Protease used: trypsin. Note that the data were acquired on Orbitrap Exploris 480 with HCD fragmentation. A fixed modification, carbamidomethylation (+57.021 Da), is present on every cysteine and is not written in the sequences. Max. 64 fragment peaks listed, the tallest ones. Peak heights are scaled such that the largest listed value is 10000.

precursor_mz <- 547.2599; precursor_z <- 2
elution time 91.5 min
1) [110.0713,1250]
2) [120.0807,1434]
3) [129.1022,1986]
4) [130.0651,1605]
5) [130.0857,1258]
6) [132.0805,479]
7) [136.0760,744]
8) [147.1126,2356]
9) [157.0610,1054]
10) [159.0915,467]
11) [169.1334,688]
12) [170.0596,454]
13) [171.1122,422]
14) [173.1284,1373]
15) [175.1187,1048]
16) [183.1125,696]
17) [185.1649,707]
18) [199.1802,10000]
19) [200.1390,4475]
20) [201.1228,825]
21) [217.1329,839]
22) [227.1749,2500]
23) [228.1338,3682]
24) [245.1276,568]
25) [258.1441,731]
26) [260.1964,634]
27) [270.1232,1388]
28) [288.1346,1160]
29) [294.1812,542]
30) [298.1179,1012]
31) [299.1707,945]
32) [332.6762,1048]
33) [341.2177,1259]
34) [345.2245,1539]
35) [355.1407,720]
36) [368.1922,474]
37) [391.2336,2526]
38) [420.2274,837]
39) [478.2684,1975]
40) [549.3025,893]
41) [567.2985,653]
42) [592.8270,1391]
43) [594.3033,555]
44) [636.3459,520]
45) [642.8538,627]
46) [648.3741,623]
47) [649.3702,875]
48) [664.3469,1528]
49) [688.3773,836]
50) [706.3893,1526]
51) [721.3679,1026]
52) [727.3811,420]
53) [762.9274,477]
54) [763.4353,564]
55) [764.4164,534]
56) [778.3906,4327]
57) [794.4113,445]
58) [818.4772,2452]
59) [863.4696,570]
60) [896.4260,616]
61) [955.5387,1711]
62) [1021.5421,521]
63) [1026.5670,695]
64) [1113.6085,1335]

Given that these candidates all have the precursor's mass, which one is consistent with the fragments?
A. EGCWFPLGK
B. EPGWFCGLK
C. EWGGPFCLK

C, EWGGPFCLK. b and y ions with a match: 1 for A, 2 for B and 8 for C.

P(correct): 99%
Assignments:
mz,ion
120.0807,imm(F)
129.1022,y(1)-H2O
130.0857,y(1)-NH3
147.1126,y(1)
159.0915,imm(W)
260.1964,y(2)
288.1346,a(2)
298.1179,b(2)-H2O
332.6762,y(5)^2
355.1407,b(3)-H2O
420.2274,y(3)
567.2985,y(4)
664.3469,y(5)
721.3679,y(6)
778.3906,y(7)
Likely also present: IINIASAHGLVASPFK, 3+, precursor 546.65. Ions: b(2) 227.1749, y(2) 294.1812, b(3) 341.2177, y(3) 391.2336, y(4) 478.2684, y(5) 549.3025, y(6) 648.3741, y(8) 818.4772, y(9) 955.5387, y(10) 1026.5670, y(11) 1113.6085